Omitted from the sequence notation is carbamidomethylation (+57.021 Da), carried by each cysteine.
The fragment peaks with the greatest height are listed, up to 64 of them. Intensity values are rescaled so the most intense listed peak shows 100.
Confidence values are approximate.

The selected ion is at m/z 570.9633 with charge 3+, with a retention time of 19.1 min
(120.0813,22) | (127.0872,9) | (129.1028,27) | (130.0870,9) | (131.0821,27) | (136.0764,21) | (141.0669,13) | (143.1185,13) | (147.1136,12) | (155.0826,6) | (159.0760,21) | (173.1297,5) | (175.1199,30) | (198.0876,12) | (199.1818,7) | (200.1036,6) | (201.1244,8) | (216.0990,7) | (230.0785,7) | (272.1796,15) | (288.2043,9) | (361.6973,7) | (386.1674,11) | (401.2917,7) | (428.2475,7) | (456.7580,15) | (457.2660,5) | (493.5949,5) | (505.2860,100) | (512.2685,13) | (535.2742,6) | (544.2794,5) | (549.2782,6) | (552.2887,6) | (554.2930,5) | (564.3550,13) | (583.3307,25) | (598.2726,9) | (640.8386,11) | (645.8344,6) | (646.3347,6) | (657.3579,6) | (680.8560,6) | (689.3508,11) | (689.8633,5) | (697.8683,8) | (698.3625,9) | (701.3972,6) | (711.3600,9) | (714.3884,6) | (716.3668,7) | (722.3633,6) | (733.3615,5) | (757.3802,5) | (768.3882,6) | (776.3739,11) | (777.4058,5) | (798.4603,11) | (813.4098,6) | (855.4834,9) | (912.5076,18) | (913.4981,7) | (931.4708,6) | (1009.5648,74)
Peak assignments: 127.0872 int PG-CO; 131.0821 a2+; 136.0764 imm Y; 141.0669 b2-H2O+; 155.0826 int PG; 159.0760 b2+; 175.1199 y1+; 198.0876 b3-H2O+; 216.0990 b3+; 230.0785 int ND; 288.2043 y2+; 386.1674 int NDK[Formyl]; 401.2917 y3+; 428.2475 y7++; 456.7580 y8++; 505.2860 y9++; 564.3550 y4+; 583.3307 y10++; 640.8386 y11++; 689.3508 y12-NH3++; 697.8683 y12++; 768.3882 y14-NH3++; 798.4603 y6+; 855.4834 y7+; 912.5076 y8+; 1009.5648 y9+
Matches:
1) ASGTNDK[Formyl]PGGPHYILR	0.90
Modified residues: formylation on K7 | Chemical formula: C74H115N23O24 | Precursor error: +11.4 ppm | Cleavages seen: 13 of 15 | From protein: Delta-1-pyrroline-5-carboxylate dehydrogenase, mitochondrial (ALDH4A1, P30038)

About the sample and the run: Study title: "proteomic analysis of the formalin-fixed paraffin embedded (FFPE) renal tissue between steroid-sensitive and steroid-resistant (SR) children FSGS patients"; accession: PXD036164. This one is from Homo sapiens. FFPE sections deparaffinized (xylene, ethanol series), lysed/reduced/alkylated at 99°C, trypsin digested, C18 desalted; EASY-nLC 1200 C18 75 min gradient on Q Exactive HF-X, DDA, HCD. Sample conditions: material: kidney biopsy, formalin-fixed paraffin-embedded; clinical group: focal segmental glomerulosclerosis (children). Digestion was done with trypsin. Fragmentation used: HCD.